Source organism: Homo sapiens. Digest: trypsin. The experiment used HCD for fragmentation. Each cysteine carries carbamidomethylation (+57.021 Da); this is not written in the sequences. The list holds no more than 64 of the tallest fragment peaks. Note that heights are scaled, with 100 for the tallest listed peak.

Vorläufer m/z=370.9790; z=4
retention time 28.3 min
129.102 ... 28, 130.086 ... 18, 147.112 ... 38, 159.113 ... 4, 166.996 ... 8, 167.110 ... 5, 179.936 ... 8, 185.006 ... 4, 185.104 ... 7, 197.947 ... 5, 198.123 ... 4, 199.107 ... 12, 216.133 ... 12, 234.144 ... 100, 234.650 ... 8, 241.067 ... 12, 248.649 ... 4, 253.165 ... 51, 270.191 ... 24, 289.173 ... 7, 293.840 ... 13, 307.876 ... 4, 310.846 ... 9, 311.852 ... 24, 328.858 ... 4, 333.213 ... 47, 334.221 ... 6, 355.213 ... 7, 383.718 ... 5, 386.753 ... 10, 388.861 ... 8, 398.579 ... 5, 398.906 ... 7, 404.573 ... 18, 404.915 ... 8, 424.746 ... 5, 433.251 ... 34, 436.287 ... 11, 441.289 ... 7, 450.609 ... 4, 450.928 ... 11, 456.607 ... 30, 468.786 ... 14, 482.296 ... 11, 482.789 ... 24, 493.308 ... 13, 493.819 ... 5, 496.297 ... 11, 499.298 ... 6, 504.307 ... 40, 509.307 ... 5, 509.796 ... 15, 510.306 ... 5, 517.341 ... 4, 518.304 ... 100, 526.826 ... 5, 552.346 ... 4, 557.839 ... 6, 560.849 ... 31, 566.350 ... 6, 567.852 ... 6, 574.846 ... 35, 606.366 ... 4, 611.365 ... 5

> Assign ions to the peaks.
147.112  y1 +K
234.144  y2 +S
333.213  y3 +V
167.110  y3(2+)
517.341  y5 +AI
386.753  y7(2+) +RV
436.287  y8(2+) +V
493.308  y9(2+) +N
557.839  y10(2+) +E
606.366  y11(2+) +P
404.573  y11(3+)
456.607  y12(3+) +R
270.191  b2 +LR
248.649  b4(2+) +PE
433.251  b7(2+) +NVR
289.173  b7(3+)
482.789  b8(2+) +V
518.304  b9(2+) +A
574.846  b10(2+) +I
129.102  y1-H2O
130.086  y1-NH3
216.133  y2-H2O
253.165  b2-NH3
424.746  b7-NH3(2+)
509.307  b9-H2O(2+)
509.796  b9-NH3(2+)

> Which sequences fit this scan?
LRPENVRVAIVSK
Estimated confidence: almost certain
Other possibilities: none close

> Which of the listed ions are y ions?
y1, y2, y3, y5, y7, y8, y9, y10, y11 and y12.